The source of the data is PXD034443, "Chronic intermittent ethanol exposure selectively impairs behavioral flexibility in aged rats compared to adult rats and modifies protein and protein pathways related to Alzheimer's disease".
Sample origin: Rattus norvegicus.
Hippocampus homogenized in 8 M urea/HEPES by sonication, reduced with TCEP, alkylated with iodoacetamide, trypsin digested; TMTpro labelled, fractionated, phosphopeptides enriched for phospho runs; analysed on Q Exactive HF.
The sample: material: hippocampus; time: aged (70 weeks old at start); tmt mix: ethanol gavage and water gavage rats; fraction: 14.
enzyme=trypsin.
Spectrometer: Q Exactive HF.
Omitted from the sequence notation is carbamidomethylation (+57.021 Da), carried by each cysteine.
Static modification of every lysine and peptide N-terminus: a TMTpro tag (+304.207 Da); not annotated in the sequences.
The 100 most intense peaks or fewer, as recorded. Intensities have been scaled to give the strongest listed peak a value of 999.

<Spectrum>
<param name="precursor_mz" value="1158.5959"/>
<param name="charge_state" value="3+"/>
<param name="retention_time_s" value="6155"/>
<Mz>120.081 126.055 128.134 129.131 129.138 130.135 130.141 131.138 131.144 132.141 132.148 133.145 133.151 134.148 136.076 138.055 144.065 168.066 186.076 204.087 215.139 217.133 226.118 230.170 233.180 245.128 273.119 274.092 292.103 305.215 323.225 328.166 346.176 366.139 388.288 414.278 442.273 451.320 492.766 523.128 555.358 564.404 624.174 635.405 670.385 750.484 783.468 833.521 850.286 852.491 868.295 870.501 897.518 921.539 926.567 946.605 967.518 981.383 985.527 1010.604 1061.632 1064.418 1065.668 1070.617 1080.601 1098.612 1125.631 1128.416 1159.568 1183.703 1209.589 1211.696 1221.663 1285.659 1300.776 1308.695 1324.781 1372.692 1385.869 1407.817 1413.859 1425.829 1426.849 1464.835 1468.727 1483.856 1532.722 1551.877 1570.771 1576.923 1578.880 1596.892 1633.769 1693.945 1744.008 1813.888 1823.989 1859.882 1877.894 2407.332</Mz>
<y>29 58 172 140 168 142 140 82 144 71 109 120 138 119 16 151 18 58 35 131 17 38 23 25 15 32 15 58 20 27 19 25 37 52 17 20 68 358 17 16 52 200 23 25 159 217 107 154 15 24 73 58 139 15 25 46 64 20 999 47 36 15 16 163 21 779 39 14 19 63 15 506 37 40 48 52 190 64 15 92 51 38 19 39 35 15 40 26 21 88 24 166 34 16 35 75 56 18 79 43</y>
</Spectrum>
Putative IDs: {"HLDLSDLILTGNPFTCSCDIM[Oxidation]WLK": "99%"}
Modified residues: oxidation on M21
Formula: C142[13C]14H247N33[15N]4O45S3
Precursor mass error: -0.9 ppm
Explained intensity: 84%
Bond coverage: 22 of 23
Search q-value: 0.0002
Measured neutral mass: 3472.766 Da
Order not shown by the fragments: G11-N12
Labelled peaks: y(1)+ = 451.320, y(2)+ = 564.404, y(3)+ = 750.484, y(4)+ = 897.518, y(5)+ = 1010.604, y(6)+ = 1125.631, y(7)+ = 1285.659, y(8)+ = 1372.692, y(9)+ = 1532.722, y(10)+ = 1633.769, y(12)+ = 1877.894, b(1)+ = 442.273, b(2)+ = 555.358, b(3)+ = 670.385, b(4)+ = 783.468, b(5)+ = 870.501, b(6)+ = 985.527, b(7)+ = 1098.612, b(8)+ = 1211.696, b(9)+ = 1324.781, b(10)+ = 1425.829, b(12)+ = 1596.892, b(13)+ = 1693.945, y(4)-CH4SO+ = 833.521, y(5)-CH4SO+ = 946.605, y(6)-CH4SO+ = 1061.632, y(7)-CH4SO+ = 1221.663, y(8)-CH4SO+ = 1308.695, y(9)-CH4SO+ = 1468.727, y(12)-CH4SO+ = 1813.888, y(12)-H2O+ = 1859.882, b(5)-H2O+ = 852.491, b(6)-H2O+ = 967.518, b(7)-H2O+ = 1080.601, b(10)-H2O+ = 1407.817, b(11)-H2O+ = 1464.835, b(12)-H2O+ = 1578.880, b(14)-NH3+ = 1823.989, a(1)+ = 414.278, a(7)+ = 1070.617, a(8)+ = 1183.703, internal LT = 215.139, internal PF-CO = 217.133, internal PF = 245.128, internal TGN = 273.119, internal PFT-H2O = 328.166, internal PFT = 346.176, internal CSCD = 523.128, immonium F = 120.081, tag ion = 305.215, reporter = 128.134, reporter = 129.131, reporter = 129.138, reporter = 130.135, reporter = 130.141, reporter = 131.138, reporter = 131.144, reporter = 132.141, reporter = 132.148, reporter = 133.145, reporter = 133.151, reporter = 134.148